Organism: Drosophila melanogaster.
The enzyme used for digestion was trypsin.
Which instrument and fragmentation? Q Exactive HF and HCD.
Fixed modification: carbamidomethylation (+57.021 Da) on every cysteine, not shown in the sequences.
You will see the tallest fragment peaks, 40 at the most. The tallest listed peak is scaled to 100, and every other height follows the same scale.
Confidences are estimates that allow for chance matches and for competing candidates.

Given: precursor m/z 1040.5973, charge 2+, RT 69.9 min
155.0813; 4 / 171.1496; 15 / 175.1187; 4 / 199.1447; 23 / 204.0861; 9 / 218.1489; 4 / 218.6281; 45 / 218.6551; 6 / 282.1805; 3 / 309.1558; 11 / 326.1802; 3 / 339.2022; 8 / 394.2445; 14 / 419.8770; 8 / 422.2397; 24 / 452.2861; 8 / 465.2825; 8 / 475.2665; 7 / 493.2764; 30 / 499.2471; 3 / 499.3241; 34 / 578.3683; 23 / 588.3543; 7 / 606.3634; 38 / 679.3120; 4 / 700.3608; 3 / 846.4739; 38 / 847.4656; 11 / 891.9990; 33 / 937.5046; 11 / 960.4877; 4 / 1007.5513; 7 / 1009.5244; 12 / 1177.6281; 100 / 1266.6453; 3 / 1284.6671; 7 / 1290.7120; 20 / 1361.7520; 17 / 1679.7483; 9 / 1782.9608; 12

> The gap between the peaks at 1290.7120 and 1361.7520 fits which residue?
Difference 71.0400, in line with alanine (A) (residue mass 71.0371).

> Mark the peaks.
155.0813 internal PG | 171.1496 a2 | 199.1447 b2 | 218.1489 y2 | 282.1805 internal ALP | 309.1558 internal PGPG | 339.2022 internal PGLA | 422.2397 internal PGPGL | 452.2861 b5 | 493.2764 internal PGPGLA | 499.3241 y5 | 578.3683 a7 | 588.3543 b7-H2O | 606.3634 b7 | 679.3120 internal PAYPSY | 846.4739 y8 | 891.9990 y18(2+) | 1177.6281 y11 | 1290.7120 y12 | 1361.7520 y13

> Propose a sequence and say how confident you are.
{"VVVPGPGLALPAYPSYPALAK": 0.99}

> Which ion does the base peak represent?
Identity of m/z 1177.6281: y11 - the last 11 residues (PAYPSYPALAK), charge 1+.

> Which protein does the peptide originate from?
Cuticular protein 64Aa (Cpr64Aa, Q9VZG2), residues 19 to 39.